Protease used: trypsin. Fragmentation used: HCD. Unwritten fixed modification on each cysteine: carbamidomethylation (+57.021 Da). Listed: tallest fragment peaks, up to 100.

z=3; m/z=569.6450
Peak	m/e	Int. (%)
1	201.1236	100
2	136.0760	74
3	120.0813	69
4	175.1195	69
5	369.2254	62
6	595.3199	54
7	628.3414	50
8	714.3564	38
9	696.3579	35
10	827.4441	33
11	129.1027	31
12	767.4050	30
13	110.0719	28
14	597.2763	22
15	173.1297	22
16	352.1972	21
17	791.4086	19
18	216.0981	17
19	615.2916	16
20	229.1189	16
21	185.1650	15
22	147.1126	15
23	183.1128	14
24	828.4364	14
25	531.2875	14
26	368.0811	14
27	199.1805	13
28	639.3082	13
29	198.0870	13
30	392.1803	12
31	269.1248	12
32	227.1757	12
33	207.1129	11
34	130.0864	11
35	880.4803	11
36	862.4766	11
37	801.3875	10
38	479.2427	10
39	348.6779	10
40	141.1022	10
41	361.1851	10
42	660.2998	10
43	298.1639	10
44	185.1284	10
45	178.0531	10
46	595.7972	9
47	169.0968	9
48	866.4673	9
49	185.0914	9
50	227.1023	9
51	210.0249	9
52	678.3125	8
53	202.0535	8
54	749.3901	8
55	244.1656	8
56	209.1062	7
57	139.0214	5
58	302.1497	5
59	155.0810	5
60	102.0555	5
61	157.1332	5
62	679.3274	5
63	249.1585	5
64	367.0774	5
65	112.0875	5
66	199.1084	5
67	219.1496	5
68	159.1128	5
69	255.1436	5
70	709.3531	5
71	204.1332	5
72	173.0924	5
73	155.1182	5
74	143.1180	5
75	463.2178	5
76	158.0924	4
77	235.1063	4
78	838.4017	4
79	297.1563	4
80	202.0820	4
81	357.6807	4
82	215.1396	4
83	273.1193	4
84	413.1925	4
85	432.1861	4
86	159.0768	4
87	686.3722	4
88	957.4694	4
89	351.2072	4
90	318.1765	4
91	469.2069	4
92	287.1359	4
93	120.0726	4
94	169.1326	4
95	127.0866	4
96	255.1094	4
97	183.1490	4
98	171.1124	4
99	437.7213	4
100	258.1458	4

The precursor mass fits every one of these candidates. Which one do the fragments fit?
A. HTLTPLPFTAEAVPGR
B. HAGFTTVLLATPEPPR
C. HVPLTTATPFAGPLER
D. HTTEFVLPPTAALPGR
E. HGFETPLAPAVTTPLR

B, i.e. HAGFTTVLLATPEPPR. Looking at matched b and y ions, we get 3 for A, 13 for B, 1 for C, 4 for D and 1 for E.

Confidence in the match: almost certain, 99%
Matched peaks:
102.0555	immonium E
110.0719	immonium H
112.0875	immonium R-NH3
120.0813	immonium F
155.0810	int AT-H2O
157.1332	int LA-CO
158.0924	y1-NH3
171.1124	int TP-CO
173.0924	int AT
173.1297	int TV-CO
175.1195	y1
183.1128	int TV-H2O
185.1284	int LA
199.1084	int TP
199.1805	int LL-CO
201.1236	int TV
209.1062	b2
227.1023	int PE
227.1757	int LL
255.1436	y2-NH3
298.1639	y5 2+
348.6779	b7-H2O 2+
352.1972	y3-NH3
357.6807	b7 2+
369.2254	y3
413.1925	b4
595.3199	y5
597.2763	b6-H2O
615.2916	b6
696.3579	y6
714.3564	b7
749.3901	y7-H2O
767.4050	y7
827.4441	b8
862.4766	y8-H2O
880.4803	y8